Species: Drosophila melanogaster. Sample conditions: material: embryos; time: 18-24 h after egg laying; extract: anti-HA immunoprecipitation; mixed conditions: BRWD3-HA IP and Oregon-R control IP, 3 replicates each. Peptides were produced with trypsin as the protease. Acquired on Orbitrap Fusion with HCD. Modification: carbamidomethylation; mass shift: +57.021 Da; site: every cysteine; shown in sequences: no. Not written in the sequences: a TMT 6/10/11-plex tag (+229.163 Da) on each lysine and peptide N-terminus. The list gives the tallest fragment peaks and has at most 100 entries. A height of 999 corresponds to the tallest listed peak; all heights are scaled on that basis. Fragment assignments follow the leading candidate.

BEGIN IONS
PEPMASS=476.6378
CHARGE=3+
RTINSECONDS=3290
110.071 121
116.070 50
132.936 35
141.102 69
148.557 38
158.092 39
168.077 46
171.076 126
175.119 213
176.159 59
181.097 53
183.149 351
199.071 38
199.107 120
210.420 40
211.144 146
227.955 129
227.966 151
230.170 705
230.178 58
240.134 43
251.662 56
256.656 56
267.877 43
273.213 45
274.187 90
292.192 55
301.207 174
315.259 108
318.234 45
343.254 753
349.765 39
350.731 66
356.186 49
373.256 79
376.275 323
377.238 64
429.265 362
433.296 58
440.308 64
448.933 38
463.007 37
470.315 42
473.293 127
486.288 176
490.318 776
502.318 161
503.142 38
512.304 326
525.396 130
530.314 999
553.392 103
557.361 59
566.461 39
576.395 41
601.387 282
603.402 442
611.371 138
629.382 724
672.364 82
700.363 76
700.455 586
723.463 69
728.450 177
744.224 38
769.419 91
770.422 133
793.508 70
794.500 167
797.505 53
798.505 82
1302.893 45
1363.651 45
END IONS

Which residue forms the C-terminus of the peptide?
Lysine, K.

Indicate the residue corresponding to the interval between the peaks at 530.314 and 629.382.
That is a gap of 99.068, so it matches valine (V) (residue mass 99.068).

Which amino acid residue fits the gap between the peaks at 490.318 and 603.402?
That is a gap of 113.084, so it matches leucine or isoleucine (L/I) (residue mass 113.084).

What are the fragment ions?
376.275 y1 +K; 490.318 y2 +N; 603.402 y3 +L; 700.455 y4 +P; 350.731 y4^2; 301.207 b1 +A; 429.265 b2 +Q; 530.314 b3 +T; 629.382 b4 +V; 728.450 b5 +V; 473.293 y2-17; 512.304 b3-18; 611.371 b4-18; 273.213 a1; 502.318 a3; 601.387 a4; 183.149 int PL-28; 211.144 int PL; 230.170 cleaved tag

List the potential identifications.
#1 AQTVVPLNK (confidence 0.99)

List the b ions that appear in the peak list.
b1, b2, b3, b4 and b5.

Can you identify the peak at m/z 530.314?
What appears at m/z 530.314 is b3, namely the first 3 residues (AQT), charge 1+.

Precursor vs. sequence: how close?
The m/z should be 476.6377 in theory, so the error is +0.2 ppm.

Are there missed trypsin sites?
Zero missed sites.